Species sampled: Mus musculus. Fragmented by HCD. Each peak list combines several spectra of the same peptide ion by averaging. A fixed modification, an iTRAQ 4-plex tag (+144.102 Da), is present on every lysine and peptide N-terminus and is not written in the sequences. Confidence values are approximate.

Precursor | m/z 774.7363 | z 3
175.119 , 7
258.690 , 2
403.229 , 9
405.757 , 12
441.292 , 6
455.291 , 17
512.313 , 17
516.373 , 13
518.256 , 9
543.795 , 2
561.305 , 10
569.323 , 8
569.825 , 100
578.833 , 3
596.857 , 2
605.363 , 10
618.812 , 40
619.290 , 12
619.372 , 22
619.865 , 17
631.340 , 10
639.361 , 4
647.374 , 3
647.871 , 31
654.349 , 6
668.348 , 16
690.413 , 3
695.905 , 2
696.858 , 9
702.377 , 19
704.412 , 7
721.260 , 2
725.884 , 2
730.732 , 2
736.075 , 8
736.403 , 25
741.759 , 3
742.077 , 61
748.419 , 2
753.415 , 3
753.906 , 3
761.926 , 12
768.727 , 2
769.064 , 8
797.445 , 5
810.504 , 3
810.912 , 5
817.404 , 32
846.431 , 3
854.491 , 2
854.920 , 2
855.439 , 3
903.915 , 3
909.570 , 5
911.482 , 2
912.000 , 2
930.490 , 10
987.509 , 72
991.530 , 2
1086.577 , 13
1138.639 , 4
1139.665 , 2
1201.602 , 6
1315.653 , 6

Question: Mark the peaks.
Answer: {"175.12": "y1 +R", "403.23": "y3 +LD", "518.26": "y4 +D", "631.34": "y5 +L", "702.38": "y6 +A", "817.40": "y7 +D", "930.49": "y8 +L", "987.51": "y9 +G", "1086.58": "y10 +V", "543.80": "y10++", "1201.60": "y11 +D", "1315.65": "y12 +N", "903.92": "y17++", "516.37": "b2 +VK", "258.69": "b2++", "561.31": "b8++", "618.81": "b9++ +D", "668.35": "b10++ +V", "696.86": "b11++ +G", "810.91": "b13++ +LD", "846.43": "b14++ +A", "854.92": "y17-H3PO4++", "810.50": "b6-H3PO4", "405.76": "b6-H3PO4++", "909.57": "b7-H3PO4", "455.29": "b7-H3PO4++", "512.31": "b8-H3PO4++", "1138.64": "b9-H3PO4", "569.83": "b9-H3PO4++", "647.87": "b11-H3PO4++", "704.41": "b12-H3PO4++", "761.93": "b13-H3PO4++", "797.45": "b14-H3PO4++", "742.08": "parent-H3PO4+++", "768.73": "parent-H2O+++", "769.06": "parent-NH3+++", "441.29": "int(KPA)"}

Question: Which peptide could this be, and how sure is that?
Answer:
1. VKPAGS[Phospho]VNDVGLDALDLDR - 0.99

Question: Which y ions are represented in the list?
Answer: y1, y3, y4, y5, y6, y7, y8, y9, y10, y11, y12 and y17.

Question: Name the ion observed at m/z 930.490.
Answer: It is y8 at m/z 930.490: the last 8 residues (LDALDLDR), charge 1+.